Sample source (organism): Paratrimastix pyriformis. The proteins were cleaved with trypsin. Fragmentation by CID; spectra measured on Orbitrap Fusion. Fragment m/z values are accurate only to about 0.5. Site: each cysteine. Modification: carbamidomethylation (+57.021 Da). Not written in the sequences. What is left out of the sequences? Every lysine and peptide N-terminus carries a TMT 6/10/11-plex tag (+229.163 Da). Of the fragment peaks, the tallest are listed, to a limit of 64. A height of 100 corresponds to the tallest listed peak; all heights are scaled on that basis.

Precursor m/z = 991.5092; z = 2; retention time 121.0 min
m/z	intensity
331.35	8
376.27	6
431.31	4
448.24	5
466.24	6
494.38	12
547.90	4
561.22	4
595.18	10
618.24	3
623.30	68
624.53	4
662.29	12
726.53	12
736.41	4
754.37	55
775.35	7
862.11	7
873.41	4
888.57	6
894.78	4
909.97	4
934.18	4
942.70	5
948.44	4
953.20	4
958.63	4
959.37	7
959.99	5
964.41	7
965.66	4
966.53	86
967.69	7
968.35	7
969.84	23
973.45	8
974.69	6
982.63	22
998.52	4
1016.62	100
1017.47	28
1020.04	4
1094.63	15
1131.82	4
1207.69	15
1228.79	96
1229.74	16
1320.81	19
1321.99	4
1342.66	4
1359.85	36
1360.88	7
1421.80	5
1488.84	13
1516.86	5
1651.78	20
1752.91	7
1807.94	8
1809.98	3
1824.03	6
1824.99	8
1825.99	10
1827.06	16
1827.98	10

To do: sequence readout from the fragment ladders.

Precursor at m/z 991.5092 and 2+, hence neutral mass 1981.004 Da.

From a start of water plus a proton (19.018), the y ions read from the C-terminal end:
y? 448.24: +429.22 = a gap, left open
y? 662.29: +214.05 = maybe D + V, or L/I + T; order not shown
y? 888.57: +226.28 = maybe E + P, or L/I + L/I; order not shown
y? 1016.62: +128.05 = maybe Q, or A + G; order not shown
y? 1131.82: +115.20 = D
y? 1228.79: +96.97 = P
y? 1359.85: +131.06 = M
y? 1488.84: +128.99 = E
y? 1651.78: +162.94 = Y
Remainder from the last y ion to MH+: 330.23 = T with the terminal +229.16

b series, reading in from the N-terminus, initial value a proton (1.007):
b1 331.35: +330.34 = T with the terminal +229.16
b2 494.38: +163.03 = Y
b3 623.30: +128.92 = E
b4 754.37: +131.07 = M
b6 966.53: +212.16 = maybe D + P, or L/I + V; order not shown
b? 1094.63: +128.10 = maybe Q, or A + G; order not shown
b? 1207.69: +113.06 = L/I
b? 1320.81: +113.12 = L/I
b? 1421.80: +100.99 = T
b? 1807.94: +386.14 = a gap, left open
Remaining mass between the last b ion and MH+ - H2O: 156.06 = R

The complement of y 448.24 lies 112.98 from b 1421.80: L/I
The complement of y 448.24 lies 273.16 from b 1807.94: maybe C(+57.02) + L/I, or S + W; order not shown

What the steps support is TYEMPD[gap 128.10]LLTL[gap 273.16]R; they leave the rest open. Read L as L or I.

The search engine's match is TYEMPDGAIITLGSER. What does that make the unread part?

- GA: calculated 128.059, observed 128.10
- GSE: calculated 273.096, observed 273.16
Whole peptide: calculated 1981.003 Da, measured 1981.004.

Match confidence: 0.99
Ion assignments: 1016.62 is y10, 1228.79 is y12, 966.53 is b6, 623.30 is b3, 754.37 is b4, 1359.85 is y13, 1017.47 is y10 isotope, 982.63 is p-H2O(2+), 1651.78 is y15, 1320.81 is b10, 1229.74 is y12 isotope, 1094.63 is b8, 1207.69 is b9, 1488.84 is y14, 494.38 is b2, 726.53 is a4, 662.29 is y6, 331.35 is b1, 1807.94 is b15, 1360.88 is y13 isotope, 967.69 is b6 isotope, 888.57 is y8, 466.24 is a2, 1421.80 is b11, 448.24 is y4, 1516.86 is b12-H2O, 942.70 is y9-NH3, 431.31 is y4-NH3, 736.41 is b4-H2O, 1321.99 is b10 isotope, 948.44 is b6-H2O, 1131.82 is y11